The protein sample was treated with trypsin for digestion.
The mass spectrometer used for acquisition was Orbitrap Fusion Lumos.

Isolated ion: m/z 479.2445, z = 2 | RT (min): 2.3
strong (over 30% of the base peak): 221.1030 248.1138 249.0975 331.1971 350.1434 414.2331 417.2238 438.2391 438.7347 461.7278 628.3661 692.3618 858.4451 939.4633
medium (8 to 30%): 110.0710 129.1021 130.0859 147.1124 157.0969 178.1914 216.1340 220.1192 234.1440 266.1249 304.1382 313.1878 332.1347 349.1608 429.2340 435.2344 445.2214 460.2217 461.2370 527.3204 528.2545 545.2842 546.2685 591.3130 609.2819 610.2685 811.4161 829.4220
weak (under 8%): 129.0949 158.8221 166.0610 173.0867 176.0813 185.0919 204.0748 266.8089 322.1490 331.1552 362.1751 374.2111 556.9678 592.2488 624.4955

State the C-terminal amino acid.
Lysine (K)

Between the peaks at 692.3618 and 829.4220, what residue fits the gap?
A gap of 137.0602 fits histidine (H), residue mass 137.0589.

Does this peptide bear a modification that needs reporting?
Yes. Modification list: oxidation on M5.

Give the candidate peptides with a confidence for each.
QHTIM[Oxidation]PSK
Match probability: 0.99

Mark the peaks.
y3 331.1971, b2-NH3 249.0975, y6-CH4SO 628.3661, y6 692.3618, b2-H2O 248.1138, y4-CH4SO 414.2331, b3-NH3 350.1434, y7 829.4220, y1-H2O 129.1021, y1 147.1124, y2 234.1440, b5-NH3 610.2685, b5-H2O 609.2819, y3-H2O 313.1878, internal-PS-CO 157.0969, H immonium 110.0710, y1-NH3 130.0859, y7-H2O 811.4161, b2 266.1249, y5 591.3130, b3-H2O 349.1608, y2-H2O 216.1340, y5-CH4SO 527.3204, y4-H2O 460.2217, internal-TIM[Oxidation] 362.1751, internal-PS 185.0919

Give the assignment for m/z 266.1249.
For m/z 266.1249, the assignment is b2: the first 2 residues (QH), charge 1+.

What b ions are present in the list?
b2.

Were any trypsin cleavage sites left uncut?
The peptide contains none.

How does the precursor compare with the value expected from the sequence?
Since the calculated m/z is 479.2448, the error works out to -0.5 ppm.